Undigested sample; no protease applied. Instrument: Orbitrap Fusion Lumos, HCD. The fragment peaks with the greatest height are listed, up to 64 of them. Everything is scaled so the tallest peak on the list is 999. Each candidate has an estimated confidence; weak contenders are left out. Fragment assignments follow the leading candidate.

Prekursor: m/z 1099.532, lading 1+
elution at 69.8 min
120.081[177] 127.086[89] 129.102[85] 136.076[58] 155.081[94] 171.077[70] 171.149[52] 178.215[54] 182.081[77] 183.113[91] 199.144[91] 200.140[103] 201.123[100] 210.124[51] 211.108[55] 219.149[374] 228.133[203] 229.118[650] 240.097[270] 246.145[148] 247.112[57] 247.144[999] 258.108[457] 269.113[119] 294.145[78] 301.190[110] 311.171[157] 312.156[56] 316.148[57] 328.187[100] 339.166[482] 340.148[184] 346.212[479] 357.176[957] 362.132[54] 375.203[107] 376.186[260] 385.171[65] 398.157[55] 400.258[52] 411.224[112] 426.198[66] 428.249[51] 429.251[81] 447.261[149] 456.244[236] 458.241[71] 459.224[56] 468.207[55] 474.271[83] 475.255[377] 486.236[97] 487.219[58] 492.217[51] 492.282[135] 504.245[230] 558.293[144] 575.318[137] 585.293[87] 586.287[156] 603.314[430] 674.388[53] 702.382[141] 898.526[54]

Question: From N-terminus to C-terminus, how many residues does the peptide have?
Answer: 9 amino acid residues.

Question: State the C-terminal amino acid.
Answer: Tyrosine, Y.

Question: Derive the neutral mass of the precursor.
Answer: In daltons, 1098.525, from (m/z − 1.00728) × 1.

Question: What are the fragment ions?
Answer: {"247.144": "b2", "357.176": "int(VEQ)", "339.166": "int(VEQ-H2O)", "346.212": "b3", "603.314": "b5", "475.255": "b4", "219.149": "a2", "456.244": "int(VVEQ)", "120.081": "imm. F", "586.287": "b5-NH3", "447.261": "a4", "702.382": "b6", "575.318": "a5", "269.113": "y2", "328.187": "int(VVE)", "182.081": "y1", "136.076": "imm. Y", "316.148": "int(VES)", "398.157": "y3", "674.388": "a6"}

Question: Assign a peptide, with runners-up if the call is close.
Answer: FVVEQVESY
Estimated confidence: confident, 99%
Could also be: n/a

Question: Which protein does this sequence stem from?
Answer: DNA (cytosine-5)-methyltransferase 1 (DNMT1, P26358), residues 556 to 564.

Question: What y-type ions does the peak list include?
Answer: y1, y2 and y3.

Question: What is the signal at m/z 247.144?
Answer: m/z 247.144 is due to b2, that is, the first 2 residues (FV), charge 1+.